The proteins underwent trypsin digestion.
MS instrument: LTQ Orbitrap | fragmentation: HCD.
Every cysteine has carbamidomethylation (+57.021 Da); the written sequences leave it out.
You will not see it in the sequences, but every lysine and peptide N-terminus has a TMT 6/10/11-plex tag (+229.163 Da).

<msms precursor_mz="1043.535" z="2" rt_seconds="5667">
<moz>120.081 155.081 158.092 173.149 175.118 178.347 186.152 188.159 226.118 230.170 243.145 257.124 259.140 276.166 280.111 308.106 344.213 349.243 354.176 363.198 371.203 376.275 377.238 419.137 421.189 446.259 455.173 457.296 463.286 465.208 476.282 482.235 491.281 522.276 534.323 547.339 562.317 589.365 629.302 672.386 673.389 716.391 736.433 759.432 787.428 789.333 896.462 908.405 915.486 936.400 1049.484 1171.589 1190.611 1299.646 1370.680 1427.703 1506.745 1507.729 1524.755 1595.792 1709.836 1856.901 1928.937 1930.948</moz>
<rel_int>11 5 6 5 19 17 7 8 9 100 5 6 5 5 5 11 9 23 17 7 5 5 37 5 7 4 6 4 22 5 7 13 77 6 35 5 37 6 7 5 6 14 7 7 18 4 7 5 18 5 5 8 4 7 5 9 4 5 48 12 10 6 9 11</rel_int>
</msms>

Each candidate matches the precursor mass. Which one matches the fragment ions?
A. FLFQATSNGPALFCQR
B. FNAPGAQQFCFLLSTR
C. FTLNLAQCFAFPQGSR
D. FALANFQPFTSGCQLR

Best fit: B

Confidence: 99%
Fragment matches:
120.081 → imm F
155.081 → int PG
158.092 → y1-NH3+
175.118 → y1+
226.118 → int APG
230.170 → cleaved tag
257.124 → int QQ
259.140 → y2-NH3+
276.166 → y2+
280.111 → int FC-CO
308.106 → int FC
349.243 → a1+
354.176 → int PGAQ
363.198 → y3+
377.238 → b1+
421.189 → int CFL
455.173 → int FCF
463.286 → a2+
476.282 → y4+
482.235 → int PGAQQ
491.281 → b2+
534.323 → a3+
562.317 → b3+
589.365 → y5+
629.302 → int PGAQQF
716.391 → b5+
736.433 → y6+
759.432 → a6+
787.428 → b6+
896.462 → y7+
915.486 → b7+
1171.589 → y9+
1190.611 → b9+
1299.646 → y10+
1370.680 → y11+
1427.703 → y12+
1506.745 → y13-H2O+
1507.729 → y13-NH3+
1524.755 → y13+
1595.792 → y14+
1709.836 → y15+